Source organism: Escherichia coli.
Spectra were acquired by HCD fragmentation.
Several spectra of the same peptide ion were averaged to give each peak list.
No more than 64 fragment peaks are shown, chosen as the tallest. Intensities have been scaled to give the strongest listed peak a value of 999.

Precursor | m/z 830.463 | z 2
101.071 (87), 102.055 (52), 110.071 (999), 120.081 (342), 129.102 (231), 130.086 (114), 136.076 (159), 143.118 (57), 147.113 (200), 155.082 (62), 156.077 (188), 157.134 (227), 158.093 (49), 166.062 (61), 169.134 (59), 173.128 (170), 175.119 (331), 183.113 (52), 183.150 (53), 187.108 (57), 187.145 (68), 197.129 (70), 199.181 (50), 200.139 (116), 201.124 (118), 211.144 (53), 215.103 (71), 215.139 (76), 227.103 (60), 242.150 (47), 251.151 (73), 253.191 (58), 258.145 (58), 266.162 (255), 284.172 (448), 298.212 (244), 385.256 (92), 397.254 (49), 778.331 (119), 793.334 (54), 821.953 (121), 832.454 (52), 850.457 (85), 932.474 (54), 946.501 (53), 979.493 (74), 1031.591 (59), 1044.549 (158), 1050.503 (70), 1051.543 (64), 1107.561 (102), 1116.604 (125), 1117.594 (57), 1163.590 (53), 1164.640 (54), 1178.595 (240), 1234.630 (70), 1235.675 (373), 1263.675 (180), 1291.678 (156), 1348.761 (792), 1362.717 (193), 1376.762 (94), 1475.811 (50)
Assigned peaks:
imm Q	101.07
imm H	110.07
imm F	120.08
y1-H2O	129.10
y1-NH3	130.09
y1	147.11
a2	157.13
internal IH	251.15
y2-H2O	266.16
y2	284.17
b3	298.21
y3	397.25
p-NH3^2+	821.95
b8	832.45
b10	946.50
y9	979.49
y10	1107.56
b12	1116.60
b12 M+1	1117.59
y11	1178.60
a13	1235.68
b13	1263.68
y12	1291.68
a14	1348.76
y13	1362.72
b14	1376.76
y14	1475.81
Ranked matches:
1. LAIALAQEGGIGFIHK and a sodium ion in place of a proton (+21.982 Da), position not fixed by the fragments (prob. 99%)
Organism: Escherichia coli